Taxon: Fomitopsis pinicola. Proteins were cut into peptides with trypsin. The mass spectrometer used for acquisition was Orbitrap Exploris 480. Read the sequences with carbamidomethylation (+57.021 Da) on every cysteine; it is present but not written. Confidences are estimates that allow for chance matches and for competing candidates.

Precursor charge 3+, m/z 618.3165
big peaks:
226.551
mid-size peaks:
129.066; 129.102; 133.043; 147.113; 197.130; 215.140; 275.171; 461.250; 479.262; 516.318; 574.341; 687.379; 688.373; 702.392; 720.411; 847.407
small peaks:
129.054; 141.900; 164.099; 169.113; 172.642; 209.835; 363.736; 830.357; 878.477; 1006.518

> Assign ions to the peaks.
ion	m/z
y1 +K	147.113
y3 +GA	275.171
y5 +QI	516.318
y7 +GN	687.379
y8 +C	847.407
b4	479.262
b6 +LQ	720.411
b8 +TG	878.477
b9 +Q	1006.518
y1-18	129.102
b4-18	461.250
b5-18	574.341
b6-18	702.392
a2	215.140
internal GA	129.066
imm C(cam)	133.043

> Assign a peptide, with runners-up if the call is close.
EIVHLQTGQCGNQIGAK
Assignment confidence: secure, 99%

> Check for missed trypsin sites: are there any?
None were missed.

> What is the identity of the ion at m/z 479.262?
That's b4 at m/z 479.262, in other words the first 4 residues (EIVH), charge 1+.

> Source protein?
Tubulin beta chain (DAEQUDRAFT_731138, A0A165MI46, Daedalea quercina), residues 3 to 19 (not unique: other genes encoding it, 1).

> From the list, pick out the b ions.
b4, b6, b8 and b9.